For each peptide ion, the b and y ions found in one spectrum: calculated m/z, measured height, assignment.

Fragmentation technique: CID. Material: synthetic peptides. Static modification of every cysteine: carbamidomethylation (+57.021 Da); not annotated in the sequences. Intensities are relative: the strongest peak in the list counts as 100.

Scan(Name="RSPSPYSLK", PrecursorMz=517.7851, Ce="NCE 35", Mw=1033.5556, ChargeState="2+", mz_values=[147.113,244.140,260.197,388.190,396.219,439.735,444.732,694.377,775.373,791.430,888.457], intensity_values=[7,2,25,8,45,1,10,2,66,7,100], assignment=["y1","b2","y2","b7^2+","y7^2+","y8^2+","b8^2+","y6","b7","y7","b8"])

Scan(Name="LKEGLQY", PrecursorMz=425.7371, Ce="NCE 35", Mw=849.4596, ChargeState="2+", mz_values=[182.081,242.186,310.140,335.200,369.195,371.229,428.250,480.245,541.334,609.288,669.393,737.383], intensity_values=[59,45,13,14,1,6,2,2,16,63,100,15], assignment=["y1","b2","y2","b6^2+","y6^2+","b3","b4","y4","b5","y5","b6","y6"])

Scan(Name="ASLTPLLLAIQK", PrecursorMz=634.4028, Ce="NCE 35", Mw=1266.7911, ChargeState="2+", mz_values=[272.160,275.171,373.208,388.255,448.302,459.293,498.826,555.368,572.377,583.345,598.884,685.461,696.429,798.545,809.513,880.550,895.598,993.634,996.645,1109.729,1121.693], intensity_values=[2,2,30,6,11,21,5,6,9,2,1,4,5,2,10,4,100,2,14,2,3], assignment=["b3","y2","b4","y3","y8^2+","y4","y9^2+","y10^2+","y5","b6","y11^2+","y6","b7","y7","b8","b9","y8","b10","y9","y10","b11"])

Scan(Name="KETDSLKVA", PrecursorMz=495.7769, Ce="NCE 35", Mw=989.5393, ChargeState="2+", mz_values=[189.123,258.145,259.171,317.218,367.208,401.719,431.729,451.253,474.219,517.334,632.361,674.336,733.409,802.430,862.452,901.499], intensity_values=[14,4,1,7,3,7,2,100,17,12,3,24,13,60,20,1], assignment=["y2","b2","y5^2+","y3","y7^2+","b7^2+","y8^2+","b8^2+","b4","y5","y6","b6","y7","b7","y8","b8"])

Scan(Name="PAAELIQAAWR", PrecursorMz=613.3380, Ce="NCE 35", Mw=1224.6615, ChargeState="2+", mz_values=[175.119,240.134,361.198,369.177,432.235,482.261,503.272,529.293,595.345,631.331,723.404,744.415,794.441,857.499,865.478,986.542,1051.557,1057.579,1128.616], intensity_values=[1,17,49,35,34,54,50,2,54,98,25,100,24,56,30,27,12,56,13], assignment=["y1","b3","y2","b4","y3","b5","y4","y9^2+","b6","y5","b7","y6","b8","y7","b9","y8","b10","y9","y10"])

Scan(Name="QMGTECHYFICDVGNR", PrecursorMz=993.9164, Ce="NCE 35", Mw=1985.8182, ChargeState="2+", mz_values=[346.183,445.252,560.279,720.309,720.811,833.393,835.856,864.367,929.887,980.462,1143.525,1267.523,1280.584,1440.615,1542.581], intensity_values=[10,100,10,90,20,40,10,40,40,70,50,20,20,30,20], assignment=["y3","y4","y5","y6","y11^2+","y7","y13^2+","y14^2+","y15^2+","y8","y9","b10","y10","y11","b12"])

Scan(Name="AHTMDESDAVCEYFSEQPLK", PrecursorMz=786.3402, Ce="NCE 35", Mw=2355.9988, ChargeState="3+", mz_values=[260.197,357.250,424.729,479.682,485.308,506.261,529.216,556.218,570.782,609.232,614.351,650.798,673.753,685.261,700.332,701.383,735.850,755.285,772.293,828.819,836.880,848.451,872.335,887.320,936.856,958.357,958.915,1000.885,1011.515,1049.412,1057.426,1074.959,1105.954,1140.557,1217.456,1300.588,1346.499,1509.562], intensity_values=[1,30,2,5,12,2,6,2,4,8,13,20,17,4,5,29,2,41,1,30,2,24,9,2,34,10,7,100,13,3,19,1,65,6,3,8,4,1], assignment=["y2","y3","y7^2+","b9^2+","y4","y8^2+","b10^2+","b5","y9^2+","b11^2+","y5","y10^2+","b12^2+","b6","y11^2+","y6","y12^2+","b13^2+","b7","b14^2+","y14^2+","y7","b15^2+","b8","b16^2+","b9","y16^2+","b17^2+","y8","b18^2+","b10","y18^2+","b19^2+","y9","b11","y10","b12","b13"])